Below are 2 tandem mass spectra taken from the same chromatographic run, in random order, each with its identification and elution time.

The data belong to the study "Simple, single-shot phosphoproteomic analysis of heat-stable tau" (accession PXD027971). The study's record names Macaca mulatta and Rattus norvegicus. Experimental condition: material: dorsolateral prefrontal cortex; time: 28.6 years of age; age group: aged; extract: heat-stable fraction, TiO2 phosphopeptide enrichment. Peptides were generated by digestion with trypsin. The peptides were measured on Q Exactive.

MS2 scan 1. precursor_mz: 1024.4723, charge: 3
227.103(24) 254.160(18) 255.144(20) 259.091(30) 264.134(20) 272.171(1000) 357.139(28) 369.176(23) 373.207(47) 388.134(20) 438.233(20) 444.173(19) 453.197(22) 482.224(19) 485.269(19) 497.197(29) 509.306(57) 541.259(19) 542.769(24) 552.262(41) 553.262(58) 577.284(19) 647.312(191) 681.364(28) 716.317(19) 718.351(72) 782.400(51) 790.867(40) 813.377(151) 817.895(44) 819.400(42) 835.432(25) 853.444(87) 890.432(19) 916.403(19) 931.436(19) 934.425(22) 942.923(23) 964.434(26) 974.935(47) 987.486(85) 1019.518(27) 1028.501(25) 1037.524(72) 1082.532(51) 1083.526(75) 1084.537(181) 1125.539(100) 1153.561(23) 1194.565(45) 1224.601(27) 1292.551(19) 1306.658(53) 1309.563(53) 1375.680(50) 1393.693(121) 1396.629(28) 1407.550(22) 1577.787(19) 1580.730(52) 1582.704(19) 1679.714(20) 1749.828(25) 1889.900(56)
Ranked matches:
- ATKPSPAEAPSPTASPSGDAS[Phospho]PPATAPYDPR (prob. 0.99)
Ion assignments:
227.103(24) [?] 254.160(18) [y2-H2O+] 255.144(20) [y2-NH3+] 259.091(30) [?] 264.134(20) [?] 272.171(1000) [y2+] 357.139(28) [internal PSGD] 369.176(23) [internal PAEA] 373.207(47) [?] 388.134(20) [?] 438.233(20) [internal PPATA] 444.173(19) [?] 453.197(22) [?] 482.224(19) [internal PSPAE] 485.269(19) [b5+] 497.197(29) [?] 509.306(57) [?] 541.259(19) [internal PSPTAS] 542.769(24) [y10++] 552.262(41) [?] 553.262(58) [internal PSPAEA] 577.284(19) [y11-H3PO4++] 647.312(191) [y5+] 681.364(28) [?] 716.317(19) [?] 718.351(72) [y6+] 782.400(51) [b8+] 790.867(40) [y16-H3PO4++] 813.377(151) [?] 817.895(44) [b18++] 819.400(42) [y7+] 835.432(25) [b9-H2O+] 853.444(87) [b9+] 890.432(19) [y8+] 916.403(19) [?] 931.436(19) [?] 934.425(22) [?] 942.923(23) [?] 964.434(26) [?] 974.935(47) [?] 987.486(85) [y9+] 1019.518(27) [b11-H2O+] 1028.501(25) [?] 1037.524(72) [b11+] 1082.532(51) [?] 1083.526(75) [?] 1084.537(181) [y10+] 1125.539(100) [?] 1153.561(23) [y11-H3PO4+] 1194.565(45) [?] 1224.601(27) [y12-H3PO4+] 1292.551(19) [?] 1306.658(53) [b14+] 1309.563(53) [?] 1375.680(50) [b15-H2O+] 1393.693(121) [b15+] 1396.629(28) [y14-H3PO4+] 1407.550(22) [?] 1577.787(19) [b17+] 1580.730(52) [y16-H3PO4+] 1582.704(19) [?] 1679.714(20) [?] 1749.828(25) [b19+] 1889.900(56) [b21-H3PO4+]
Retention time: 75.3 min

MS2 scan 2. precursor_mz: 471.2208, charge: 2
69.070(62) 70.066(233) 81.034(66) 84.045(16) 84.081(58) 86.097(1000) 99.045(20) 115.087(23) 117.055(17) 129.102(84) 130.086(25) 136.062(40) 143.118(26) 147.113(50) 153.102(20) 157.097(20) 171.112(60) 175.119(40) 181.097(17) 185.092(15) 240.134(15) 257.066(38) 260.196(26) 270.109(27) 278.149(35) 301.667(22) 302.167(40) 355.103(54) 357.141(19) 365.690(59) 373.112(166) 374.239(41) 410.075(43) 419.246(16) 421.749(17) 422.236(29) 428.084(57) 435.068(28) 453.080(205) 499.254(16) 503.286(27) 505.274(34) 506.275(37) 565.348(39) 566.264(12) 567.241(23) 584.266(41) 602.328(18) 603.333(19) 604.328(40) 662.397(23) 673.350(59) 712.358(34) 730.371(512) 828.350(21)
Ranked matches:
- IGS[Phospho]TENLK (prob. 0.99)
Ion assignments:
69.070(62) [?] 70.066(233) [?] 81.034(66) [?] 84.045(16) [imm. E-H2O] 84.081(58) [imm. K-NH3] 86.097(1000) [imm. L/I] 99.045(20) [?] 115.087(23) [?] 117.055(17) [?] 129.102(84) [y1-H2O+] 130.086(25) [y1-NH3+] 136.062(40) [?] 143.118(26) [a2+] 147.113(50) [y1+] 153.102(20) [b2-H2O+] 157.097(20) [?] 171.112(60) [b2+] 175.119(40) [?] 181.097(17) [?] 185.092(15) [?] 240.134(15) [b3-H3PO4+] 257.066(38) [?] 260.196(26) [y2+] 270.109(27) [?] 278.149(35) [?] 301.667(22) [?] 302.167(40) [?] 355.103(54) [?] 357.141(19) [?] 365.690(59) [y7-H3PO4++] 373.112(166) [?] 374.239(41) [y3+] 410.075(43) [?] 419.246(16) [?] 421.749(17) [?] 422.236(29) [precursor-H3PO4++] 428.084(57) [?] 435.068(28) [?] 453.080(205) [?] 499.254(16) [?] 503.286(27) [y4+] 505.274(34) [?] 506.275(37) [?] 565.348(39) [?] 566.264(12) [?] 567.241(23) [?] 584.266(41) [b6-H3PO4+] 602.328(18) [?] 603.333(19) [?] 604.328(40) [y5+] 662.397(23) [?] 673.350(59) [y6-H3PO4+] 712.358(34) [?] 730.371(512) [y7-H3PO4+] 828.350(21) [y7+]
Retention time: 42.3 min